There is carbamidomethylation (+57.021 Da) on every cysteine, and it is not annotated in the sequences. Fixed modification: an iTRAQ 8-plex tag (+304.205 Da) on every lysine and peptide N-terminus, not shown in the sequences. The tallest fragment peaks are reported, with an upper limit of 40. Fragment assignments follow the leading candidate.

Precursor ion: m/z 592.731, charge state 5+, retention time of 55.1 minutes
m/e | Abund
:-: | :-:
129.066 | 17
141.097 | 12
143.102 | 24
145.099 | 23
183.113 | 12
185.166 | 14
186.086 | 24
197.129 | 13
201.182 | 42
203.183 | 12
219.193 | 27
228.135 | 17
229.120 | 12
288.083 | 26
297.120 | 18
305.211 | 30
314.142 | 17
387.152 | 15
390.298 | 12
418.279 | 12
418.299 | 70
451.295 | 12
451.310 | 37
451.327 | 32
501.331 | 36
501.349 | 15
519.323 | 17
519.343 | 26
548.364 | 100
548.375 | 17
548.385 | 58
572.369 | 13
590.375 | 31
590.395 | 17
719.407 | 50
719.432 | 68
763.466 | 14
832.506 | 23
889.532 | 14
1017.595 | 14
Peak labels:
y_1	451.310
y_2	548.375
y_4	763.466
b_1	418.299
b_2	519.343
b_3	590.375
b_4	719.432
b_5	832.506
b_6	889.532
b_7	1017.595
b_2-H2O	501.331
b_3-H2O	572.369
a_1	390.298
GDD internal	288.083
VGDD internal	387.152
cleaved tag	305.211
Suggested sequence: LTAEIGQQVQIVGDDLLVTNPK, 90%
Modifications: only the fixed ones
Backbone bonds with an ion: 10 of 21
Neutral mass: 2958.619 Da
Residues the ladder does not order: Q8-V18, T19-N20

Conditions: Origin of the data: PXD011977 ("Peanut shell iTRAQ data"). Biological source: Arachis hypogaea. Conditions of this sample: run type: fraction series; material: shell; extract: high-pH reversed-phase peptide fraction; itraq channels: mixed treatment conditions. Proteolysis was carried out with trypsin. MS/MS acquired on TripleTOF 5600.